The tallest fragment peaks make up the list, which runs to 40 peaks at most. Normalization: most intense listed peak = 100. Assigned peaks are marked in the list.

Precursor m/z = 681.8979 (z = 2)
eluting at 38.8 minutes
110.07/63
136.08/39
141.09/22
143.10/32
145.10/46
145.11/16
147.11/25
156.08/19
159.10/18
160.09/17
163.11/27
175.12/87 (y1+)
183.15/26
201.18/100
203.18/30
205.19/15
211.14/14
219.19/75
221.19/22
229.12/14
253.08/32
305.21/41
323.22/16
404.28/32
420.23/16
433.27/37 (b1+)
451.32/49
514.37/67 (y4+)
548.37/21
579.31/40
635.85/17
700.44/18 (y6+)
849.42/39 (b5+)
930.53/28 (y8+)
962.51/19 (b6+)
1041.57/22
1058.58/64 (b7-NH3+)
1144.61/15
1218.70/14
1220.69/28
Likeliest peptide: (itraq8)-QTEADILLR (prob. 0.98)
Chemical formula: C52[13C]7H103N16[15N]O19 | Precursor error: -0.6 ppm | Share of listed intensity explained: 27% | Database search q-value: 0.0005 | Source protein: NADH-cytochrome b5 reductase (C7M84_007951, A0A3R7M6V6) | Cleavage: one end was not made by the enzyme | Order taken from the database: T2-E3, A4-D5

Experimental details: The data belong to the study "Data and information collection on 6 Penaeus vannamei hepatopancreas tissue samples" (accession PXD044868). The sample material stems from Penaeus vannamei. Experimental condition: material: hepatopancreas; treatment: white spot syndrome virus infection; time: 12 h post infection. The proteins were cleaved with trypsin. Spectra were acquired on Q Exactive HF.